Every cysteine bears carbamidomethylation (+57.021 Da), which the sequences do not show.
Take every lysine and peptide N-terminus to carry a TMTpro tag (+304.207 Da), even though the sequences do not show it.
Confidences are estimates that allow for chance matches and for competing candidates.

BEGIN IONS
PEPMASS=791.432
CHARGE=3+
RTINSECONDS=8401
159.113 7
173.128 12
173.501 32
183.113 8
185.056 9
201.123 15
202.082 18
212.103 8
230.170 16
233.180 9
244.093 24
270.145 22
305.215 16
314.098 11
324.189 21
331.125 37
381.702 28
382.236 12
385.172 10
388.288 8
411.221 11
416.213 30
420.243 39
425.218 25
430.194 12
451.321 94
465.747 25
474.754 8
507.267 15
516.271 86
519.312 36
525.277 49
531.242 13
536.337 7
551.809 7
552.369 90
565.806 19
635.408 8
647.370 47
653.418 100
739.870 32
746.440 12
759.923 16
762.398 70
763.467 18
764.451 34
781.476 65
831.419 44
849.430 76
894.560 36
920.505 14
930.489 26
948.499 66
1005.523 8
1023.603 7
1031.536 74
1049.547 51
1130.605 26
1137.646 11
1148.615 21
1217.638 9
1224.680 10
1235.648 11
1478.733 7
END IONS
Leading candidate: DVQDSVTVSNEIQTTK (prob. 99%)
Modifications: only the fixed ones
Chemical formula: C88[13C]14H172N22[15N]4O37
Share of listed intensity explained: 70%
Bonds covered: 15 of 15
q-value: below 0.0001
Protein's organism: Mus musculus
Order not shown by the fragments: none
Peak identities: 653.418 (y3); 451.321 (y1); 552.369 (y2); 849.430 (b5); 1031.536 (b7-H2O); 762.398 (b4); 948.499 (b6); 781.476 (y4); 1049.547 (b7); 647.370 (b3); 831.419 (b5-H2O); 420.243 (b1); 331.125 (int QDS); 519.312 (b2); 894.560 (y5); 764.451 (y4-NH3); 1130.605 (b8-H2O); 930.489 (b6-H2O); 244.093 (int QD); 1148.615 (b8); 202.082 (int SN); 763.467 (y4-H2O); 305.215 (cleaved tag); 201.123 (int VT); 920.505 (a6); 173.128 (int VT-CO); 382.236 (y4-H2O^2); 430.194 (int VQDS); 1137.646 (y7); 1235.648 (b9); 1224.680 (y8); 1217.638 (b9-H2O); 183.113 (int VT-H2O); 635.408 (y3-H2O); 1023.603 (y6); 1478.733 (b11)

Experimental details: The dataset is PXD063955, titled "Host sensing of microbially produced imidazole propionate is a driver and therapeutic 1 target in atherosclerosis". The sample material stems from Mus musculus. Proteins were subjected to digestion with trypsin. Fragmentation by HCD; spectra measured on Orbitrap Fusion.